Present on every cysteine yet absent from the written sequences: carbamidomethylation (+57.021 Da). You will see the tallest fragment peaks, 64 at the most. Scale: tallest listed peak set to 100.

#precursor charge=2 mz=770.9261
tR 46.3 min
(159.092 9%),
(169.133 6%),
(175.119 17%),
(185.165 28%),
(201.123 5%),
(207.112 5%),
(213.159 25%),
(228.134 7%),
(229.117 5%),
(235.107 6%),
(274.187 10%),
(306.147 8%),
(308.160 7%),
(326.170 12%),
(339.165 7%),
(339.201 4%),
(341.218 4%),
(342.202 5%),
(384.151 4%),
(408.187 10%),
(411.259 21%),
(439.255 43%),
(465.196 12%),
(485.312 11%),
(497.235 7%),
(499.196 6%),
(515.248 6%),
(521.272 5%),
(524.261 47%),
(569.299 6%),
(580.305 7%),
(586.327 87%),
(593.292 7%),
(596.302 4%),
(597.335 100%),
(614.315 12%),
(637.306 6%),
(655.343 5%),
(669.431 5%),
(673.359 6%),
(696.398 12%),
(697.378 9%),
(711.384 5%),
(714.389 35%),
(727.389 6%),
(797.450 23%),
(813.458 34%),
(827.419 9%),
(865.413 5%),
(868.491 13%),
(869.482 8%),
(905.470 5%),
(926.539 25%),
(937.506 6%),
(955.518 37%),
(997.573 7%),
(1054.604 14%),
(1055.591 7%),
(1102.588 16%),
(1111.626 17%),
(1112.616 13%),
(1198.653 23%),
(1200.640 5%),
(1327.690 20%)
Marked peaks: 175.119 y1, 274.187 y2, 597.335 y5, 696.398 y6, 797.450 y7, 868.491 y8, 955.518 y9, 1102.588 y10, 326.170 b3, 439.255 b4, 586.327 b5, 673.359 b6, 580.305 y5-NH3, 937.506 y9-H2O, 1198.653 y11-NH3, 308.160 b3-H2O, 569.299 b5-NH3, 655.343 b6-H2O, 411.259 a4, 201.123 int. TV, 207.112 int. FS-CO, 229.117 int. EV, 235.107 int. FS, 306.147 int. FSA
Leading candidate: [Gln->pyro-Glu]-QTLLFSATVPPEVR
Confidence: confident, 99%
Calculated mass: 1539.8297 Da
Precursor error: +5.2 ppm
Residues whose order the peaks leave open: Q1-L3, P10-E12

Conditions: Species sampled: Nicotiana benthamiana. The sample: material: leaf; treatment: AZD-8055 (TOR inhibitor); dose: 10 µM. Cleavage enzyme: trypsin. Instrument used: Q Exactive. Fragmentation used: HCD.